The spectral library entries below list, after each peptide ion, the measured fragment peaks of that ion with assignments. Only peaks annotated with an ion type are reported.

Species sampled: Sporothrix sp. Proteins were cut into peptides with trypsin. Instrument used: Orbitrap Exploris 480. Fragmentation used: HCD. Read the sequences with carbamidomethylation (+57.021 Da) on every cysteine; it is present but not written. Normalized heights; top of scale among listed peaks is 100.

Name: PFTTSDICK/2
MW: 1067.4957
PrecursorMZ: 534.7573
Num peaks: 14
120.081 43 imm(F)
129.102 100 y1-H2O
130.086 40 y1-NH3
133.044 12 imm(C(cam))
147.113 68 y1
217.135 69 a2
245.129 24 b2
307.144 44 y2
405.162 10 internal TTSD
420.229 15 y3
622.288 11 y5
723.336 16 y6
824.383 40 y7
971.451 26 y8
Match confidence: very strong, 99%